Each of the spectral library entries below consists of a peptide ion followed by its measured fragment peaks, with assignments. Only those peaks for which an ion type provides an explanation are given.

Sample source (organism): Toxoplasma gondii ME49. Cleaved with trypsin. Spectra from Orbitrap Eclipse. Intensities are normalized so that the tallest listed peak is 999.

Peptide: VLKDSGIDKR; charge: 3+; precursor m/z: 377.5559
84.0804 483 imm K-NH3
86.0960 558 imm L/I
175.1189 937 y1
185.1643 284 a2
303.2148 999 y2
418.2396 309 y3
459.7562 187 y8++
470.2618 372 b9-NH3++
588.3466 169 y5
675.3829 398 y6
790.4119 689 y7
ID confidence: 0.99

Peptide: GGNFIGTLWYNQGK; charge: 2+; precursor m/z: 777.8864
115.0499 45 b2
120.0802 172 imm F
129.1017 96 y1-H2O
136.0753 161 imm Y
159.0907 114 imm W
204.1336 62 y2
229.0930 431 b3
315.1671 104 y3-NH3
332.1960 69 y3
348.1666 318 a4
376.1627 330 b4
446.2354 309 y4
609.3003 319 y5
795.3779 463 y6
908.4664 215 y7
1009.5056 117 y8
1048.5134 123 y9-H2O
1049.4948 83 y9-NH3
1066.5337 999 y9
1161.5952 83 y10-H2O
1179.6222 225 y10
ID confidence: 0.99

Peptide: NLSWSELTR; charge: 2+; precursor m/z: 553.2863
86.0959 246 imm L/I
159.0911 64 imm W
175.1186 87 y1
200.1388 522 a2
211.1075 43 b2-NH3
228.1340 205 b2
297.1548 50 b3-H2O
315.1667 40 b3
389.2549 29 y3
501.2624 42 y4-NH3
518.2900 40 y4
605.3284 296 y5
791.4041 349 y6
860.4232 45 y7-H2O
878.4355 999 y7
ID confidence: 0.99

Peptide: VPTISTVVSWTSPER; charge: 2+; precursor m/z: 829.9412
169.1331 121 a2
175.1188 179 y1
181.0968 115 int(PT-H2O)
197.1281 158 b2
199.1082 120 int(PT)
280.1665 127 b3-H2O
294.1814 80 int(PTI-H2O)
298.1767 173 b3
312.1914 70 int(PTI)
399.2213 72 int(PTIS)
401.2148 65 y3
411.2609 72 b4
488.2445 57 y4
581.3314 140 b6-H2O
589.2941 129 y5
599.3397 61 b6
680.3969 64 b7-H2O
775.3773 131 y6
780.4086 84 y14++
862.4075 414 y7
961.4758 716 y8
1060.5415 303 y9
1161.5939 370 y10
1248.6244 999 y11
1361.7059 312 y12
1462.7524 369 y13
ID confidence: 0.99

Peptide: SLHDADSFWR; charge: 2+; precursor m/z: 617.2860
86.0962 185 imm L/I
110.0708 408 imm H
173.1287 264 a2
175.1187 183 y1
338.1841 104 b3
517.2294 999 y8++
595.3015 199 y4
781.3677 336 y6
896.3901 745 y7
1033.4512 282 y8
ID confidence: 0.99